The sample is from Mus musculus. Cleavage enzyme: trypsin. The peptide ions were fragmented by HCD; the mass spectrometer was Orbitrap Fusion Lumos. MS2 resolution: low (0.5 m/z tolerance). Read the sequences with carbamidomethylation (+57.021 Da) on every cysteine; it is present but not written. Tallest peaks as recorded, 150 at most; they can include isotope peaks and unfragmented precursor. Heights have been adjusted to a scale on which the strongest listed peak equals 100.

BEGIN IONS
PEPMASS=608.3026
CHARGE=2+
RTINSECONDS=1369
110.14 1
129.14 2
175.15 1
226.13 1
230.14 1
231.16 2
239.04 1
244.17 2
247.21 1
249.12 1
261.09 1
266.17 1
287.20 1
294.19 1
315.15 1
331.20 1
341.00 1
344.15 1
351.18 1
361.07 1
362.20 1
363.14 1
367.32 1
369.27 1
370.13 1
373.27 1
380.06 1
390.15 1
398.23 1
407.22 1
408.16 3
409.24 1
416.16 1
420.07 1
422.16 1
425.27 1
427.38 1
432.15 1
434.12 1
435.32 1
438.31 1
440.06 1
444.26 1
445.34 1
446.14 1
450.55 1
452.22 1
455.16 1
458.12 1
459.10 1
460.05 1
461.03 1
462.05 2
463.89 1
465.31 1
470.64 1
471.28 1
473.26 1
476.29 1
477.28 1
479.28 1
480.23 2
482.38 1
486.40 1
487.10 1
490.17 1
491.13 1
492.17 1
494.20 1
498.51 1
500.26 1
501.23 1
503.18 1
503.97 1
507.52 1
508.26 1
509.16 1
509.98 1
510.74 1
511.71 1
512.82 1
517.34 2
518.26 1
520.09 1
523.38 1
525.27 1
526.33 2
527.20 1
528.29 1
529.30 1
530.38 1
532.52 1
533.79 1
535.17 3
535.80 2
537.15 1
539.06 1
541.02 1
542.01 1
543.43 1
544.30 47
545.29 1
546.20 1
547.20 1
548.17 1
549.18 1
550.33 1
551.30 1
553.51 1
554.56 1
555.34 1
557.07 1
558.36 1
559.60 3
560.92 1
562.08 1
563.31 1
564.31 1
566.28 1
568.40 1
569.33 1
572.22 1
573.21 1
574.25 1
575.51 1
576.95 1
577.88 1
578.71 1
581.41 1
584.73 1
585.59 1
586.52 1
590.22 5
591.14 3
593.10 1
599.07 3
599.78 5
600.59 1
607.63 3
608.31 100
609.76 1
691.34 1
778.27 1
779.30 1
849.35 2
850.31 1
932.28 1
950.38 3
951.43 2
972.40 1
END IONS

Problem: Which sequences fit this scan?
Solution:
1) KHTASGSSESPK: 0.99

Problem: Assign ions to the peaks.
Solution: 110.14 -> immonium H, 129.14 -> y1-H2O, 244.17 -> y2, 266.17 -> b2, 544.30 -> y11²⁺, 849.35 -> y9, 850.31 -> y9 isotope, 950.38 -> y10, 951.43 -> y10 isotope

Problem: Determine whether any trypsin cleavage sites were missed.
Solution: Total missed: 1 (after K1).

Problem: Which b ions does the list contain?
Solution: b2.

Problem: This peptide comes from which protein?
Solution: Chromosome alignment-maintaining phosphoprotein 1 (Champ1, Q8K327), residues 488 to 499.